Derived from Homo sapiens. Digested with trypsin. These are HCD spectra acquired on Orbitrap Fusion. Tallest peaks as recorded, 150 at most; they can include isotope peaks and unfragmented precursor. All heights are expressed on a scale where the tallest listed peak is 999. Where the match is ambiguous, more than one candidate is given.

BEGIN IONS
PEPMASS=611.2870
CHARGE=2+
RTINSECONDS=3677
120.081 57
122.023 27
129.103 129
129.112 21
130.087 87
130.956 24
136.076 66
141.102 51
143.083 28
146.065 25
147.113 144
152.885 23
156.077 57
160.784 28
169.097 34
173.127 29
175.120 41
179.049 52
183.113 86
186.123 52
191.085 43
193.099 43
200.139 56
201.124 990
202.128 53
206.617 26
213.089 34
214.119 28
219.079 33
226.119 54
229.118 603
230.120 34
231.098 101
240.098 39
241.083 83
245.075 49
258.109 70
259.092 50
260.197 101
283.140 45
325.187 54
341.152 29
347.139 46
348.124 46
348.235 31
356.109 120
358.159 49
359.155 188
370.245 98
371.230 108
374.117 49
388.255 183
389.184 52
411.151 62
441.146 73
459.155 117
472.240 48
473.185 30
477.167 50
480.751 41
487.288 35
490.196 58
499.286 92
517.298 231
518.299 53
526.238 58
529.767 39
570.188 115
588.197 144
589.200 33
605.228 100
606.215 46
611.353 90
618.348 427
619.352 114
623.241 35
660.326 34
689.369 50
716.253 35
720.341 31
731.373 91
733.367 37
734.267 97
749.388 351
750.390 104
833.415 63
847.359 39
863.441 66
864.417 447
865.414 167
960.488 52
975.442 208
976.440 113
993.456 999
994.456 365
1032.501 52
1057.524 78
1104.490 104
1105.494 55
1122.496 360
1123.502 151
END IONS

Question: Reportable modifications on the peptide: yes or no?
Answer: No, there is none to report.

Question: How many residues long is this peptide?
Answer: Residue count: 10.

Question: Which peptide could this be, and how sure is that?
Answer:
1. VEEDMTEQIK (99%)

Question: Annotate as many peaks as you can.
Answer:
147.113 → y1
260.197 → y2
388.255 → y3
517.298 → y4
618.348 → y5
749.388 → y6
864.417 → y7
993.456 → y8
1122.496 → y9
229.118 → b2
358.159 → b3
473.185 → b4
129.103 → y1-H2O
130.087 → y1-NH3
370.245 → y3-H2O
371.230 → y3-NH3
499.286 → y4-H2O
731.373 → y6-H2O
975.442 → y8-H2O
1104.490 → y9-H2O
201.124 → a2
213.089 → TE-H2O internal
231.098 → TE internal
240.098 → EQ-H2O internal
241.083 → EE-H2O internal
245.075 → ED internal
258.109 → EQ internal
259.092 → EE internal
348.124 → DMT internal
356.109 → EED-H2O internal
359.155 → TEQ internal
374.117 → EED internal
472.240 → TEQI internal
477.167 → EDMT internal
490.196 → MTEQ internal
202.128 → a2 13C
230.120 → b2 13C
518.299 → y4 13C
619.352 → y5 13C
750.390 → y6 13C
865.414 → y7 13C
976.440 → y8-H2O 13C
994.456 → y8 13C
1105.494 → y9-H2O 13C
1123.502 → y9 13C

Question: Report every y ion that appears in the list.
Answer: y1, y2, y3, y4, y5, y6, y7, y8 and y9.

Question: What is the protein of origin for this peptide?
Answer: S-adenosylmethionine-dependent nucleotide dehydratase RSAD2 (RSAD2, Q8WXG1), residues 229 to 238.